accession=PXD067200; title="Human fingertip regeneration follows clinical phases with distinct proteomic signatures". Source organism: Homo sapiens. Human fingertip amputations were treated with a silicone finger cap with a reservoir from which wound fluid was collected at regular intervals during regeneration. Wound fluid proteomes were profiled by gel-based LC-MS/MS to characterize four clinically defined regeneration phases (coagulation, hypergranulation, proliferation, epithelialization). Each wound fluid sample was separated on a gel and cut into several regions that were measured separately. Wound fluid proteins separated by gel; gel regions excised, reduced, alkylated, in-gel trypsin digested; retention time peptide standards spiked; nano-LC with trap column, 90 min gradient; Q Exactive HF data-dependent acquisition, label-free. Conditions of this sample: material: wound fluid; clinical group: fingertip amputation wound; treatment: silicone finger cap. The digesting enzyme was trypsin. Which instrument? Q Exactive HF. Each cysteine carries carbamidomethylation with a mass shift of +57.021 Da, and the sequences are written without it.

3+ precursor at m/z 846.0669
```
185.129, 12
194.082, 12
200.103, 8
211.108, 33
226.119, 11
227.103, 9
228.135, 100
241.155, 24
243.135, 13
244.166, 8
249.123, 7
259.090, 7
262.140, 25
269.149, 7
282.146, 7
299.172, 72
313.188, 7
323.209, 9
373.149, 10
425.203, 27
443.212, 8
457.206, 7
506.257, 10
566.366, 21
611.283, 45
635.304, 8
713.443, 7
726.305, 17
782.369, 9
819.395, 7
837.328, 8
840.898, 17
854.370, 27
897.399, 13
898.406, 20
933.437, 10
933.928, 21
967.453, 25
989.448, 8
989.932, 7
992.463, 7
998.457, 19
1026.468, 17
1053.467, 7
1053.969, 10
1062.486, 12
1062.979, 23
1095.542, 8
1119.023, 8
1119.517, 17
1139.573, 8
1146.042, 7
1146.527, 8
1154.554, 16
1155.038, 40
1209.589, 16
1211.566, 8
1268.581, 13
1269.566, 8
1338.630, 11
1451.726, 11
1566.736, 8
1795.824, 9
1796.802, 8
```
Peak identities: 185.129: internal AL; 200.103: internal QA; 211.108: b2-NH3; 228.135: b2; 243.135: internal LE; 262.140: y2; 282.146: b3-NH3; 299.172: b3; 313.188: internal QAL; 425.203: y3; 443.212: internal ALEE; 611.283: y4; 726.305: y5; 840.898: y13^2+; 854.370: y6; 898.406: y14^2+; 933.928: y15^2+; 967.453: y7; 989.448: y16-H2O^2+; 989.932: y16-NH3^2+; 998.457: y16^2+; 1053.969: y17-H2O^2+; 1062.979: y17^2+; 1095.542: y8; 1119.517: y18^2+; 1146.042: y19-H2O^2+; 1146.527: y19-NH3^2+; 1155.038: y19^2+; 1209.589: y9; 1338.630: y10; 1451.726: y11; 1566.736: y12; 1795.824: y14
Interpretation: VQALEEAN(deam)NDLENKIQDWYDK (good, 95%) or VQALEEANN(deam)DLENKIQDWYDK (speculative, 5%)
Localization is not certain.
Chemical formula: C110H166N28O41
Calculated monoisotopic mass: 2535.1765 Da
Precursor error: +0.9 ppm
Backbone bonds with an ion: 18 of 20
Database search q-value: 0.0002
Taxon: Homo sapiens
Observed mass: 2535.179 Da
Residues the ladder does not order: V1-Q2, D20-K21